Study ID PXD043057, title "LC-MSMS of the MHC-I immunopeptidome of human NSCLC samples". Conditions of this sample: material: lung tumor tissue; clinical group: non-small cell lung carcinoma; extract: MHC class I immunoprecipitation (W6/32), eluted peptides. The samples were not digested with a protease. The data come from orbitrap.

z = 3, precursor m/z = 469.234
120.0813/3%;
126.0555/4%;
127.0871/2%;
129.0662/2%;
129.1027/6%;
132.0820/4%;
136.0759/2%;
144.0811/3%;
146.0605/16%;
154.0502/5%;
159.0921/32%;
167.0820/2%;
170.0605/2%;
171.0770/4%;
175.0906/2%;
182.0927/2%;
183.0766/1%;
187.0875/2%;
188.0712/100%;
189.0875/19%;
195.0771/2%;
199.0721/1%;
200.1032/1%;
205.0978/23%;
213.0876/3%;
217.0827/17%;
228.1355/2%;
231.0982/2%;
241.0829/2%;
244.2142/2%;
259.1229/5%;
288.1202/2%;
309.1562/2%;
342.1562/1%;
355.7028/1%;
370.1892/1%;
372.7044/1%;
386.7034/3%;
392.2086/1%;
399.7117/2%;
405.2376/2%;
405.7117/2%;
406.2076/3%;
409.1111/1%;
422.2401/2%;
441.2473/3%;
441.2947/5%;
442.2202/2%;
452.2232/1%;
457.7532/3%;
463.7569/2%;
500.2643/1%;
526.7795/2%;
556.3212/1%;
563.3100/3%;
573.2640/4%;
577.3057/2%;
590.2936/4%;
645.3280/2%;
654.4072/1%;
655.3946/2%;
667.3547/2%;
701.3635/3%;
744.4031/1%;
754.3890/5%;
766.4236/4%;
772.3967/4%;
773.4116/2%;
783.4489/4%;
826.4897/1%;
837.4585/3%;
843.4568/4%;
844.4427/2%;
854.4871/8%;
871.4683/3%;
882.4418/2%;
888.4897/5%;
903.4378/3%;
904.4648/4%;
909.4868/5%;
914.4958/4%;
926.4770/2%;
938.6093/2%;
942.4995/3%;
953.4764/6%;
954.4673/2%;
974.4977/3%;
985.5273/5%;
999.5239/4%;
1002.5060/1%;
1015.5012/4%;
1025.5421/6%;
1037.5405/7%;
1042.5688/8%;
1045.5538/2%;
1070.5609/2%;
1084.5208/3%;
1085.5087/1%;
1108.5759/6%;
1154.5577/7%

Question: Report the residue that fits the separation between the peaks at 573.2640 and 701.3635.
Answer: The peaks are 128.0995 apart, matching lysine (K) with residue mass 128.0950.

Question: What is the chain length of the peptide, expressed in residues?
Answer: Its length is 12 residues.

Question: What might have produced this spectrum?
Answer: {"SEAERKAVQAMW": "99%"}

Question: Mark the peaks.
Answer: {"159.0921": "imm. W", "187.0875": "y1-H2O", "189.0875": "a2", "199.0721": "b2-H2O", "205.0978": "y1", "217.0827": "b2", "288.1202": "b3", "386.7034": "b7++", "500.2643": "b9++", "526.7795": "b10-H2O++", "573.2640": "b5", "701.3635": "b6", "744.4031": "a7", "754.3890": "b7-H2O", "772.3967": "b7", "871.4683": "b8", "999.5239": "b9", "1042.5688": "a10", "1070.5609": "b10"}

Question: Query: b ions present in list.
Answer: b2, b3, b5, b6, b7, b8, b9 and b10.

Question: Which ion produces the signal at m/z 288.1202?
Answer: The ion b3 gives the peak at m/z 288.1202; it corresponds to the first 3 residues (SEA), charge 1+.